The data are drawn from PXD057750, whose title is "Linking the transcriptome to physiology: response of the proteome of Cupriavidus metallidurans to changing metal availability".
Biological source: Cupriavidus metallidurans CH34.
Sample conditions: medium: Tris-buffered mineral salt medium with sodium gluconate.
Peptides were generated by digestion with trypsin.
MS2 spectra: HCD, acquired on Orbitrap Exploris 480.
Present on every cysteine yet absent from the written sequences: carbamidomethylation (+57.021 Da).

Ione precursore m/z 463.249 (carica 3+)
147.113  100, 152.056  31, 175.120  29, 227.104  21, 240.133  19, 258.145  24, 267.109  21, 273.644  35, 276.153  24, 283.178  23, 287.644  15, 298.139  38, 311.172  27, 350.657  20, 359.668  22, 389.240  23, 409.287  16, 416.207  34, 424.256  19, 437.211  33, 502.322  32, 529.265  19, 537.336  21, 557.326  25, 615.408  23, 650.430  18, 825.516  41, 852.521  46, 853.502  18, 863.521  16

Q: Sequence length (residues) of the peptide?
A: 13 residues long.

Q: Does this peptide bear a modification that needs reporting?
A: No.

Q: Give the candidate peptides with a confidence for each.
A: HEGIHSGLPEAIK [confident]

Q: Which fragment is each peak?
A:
y1 147.113
y5 557.326
b2 267.109
b4 437.211
b5++ 287.644
b7++ 359.668
b8++ 416.207
b10++ 529.265
b7-H2O++ 350.657
internal-SGL-H2O 240.133
internal-SGL 258.145
internal-PEA 298.139

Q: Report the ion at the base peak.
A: The peak at m/z 147.113 belongs to y1, i.e. the last residue (K), charge 1+.

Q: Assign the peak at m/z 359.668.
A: You are looking at b7++ at m/z 359.668, which corresponds to the first 7 residues (HEGIHSG), charge 2+.

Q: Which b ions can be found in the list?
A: b2, b4, b5, b7, b8 and b10.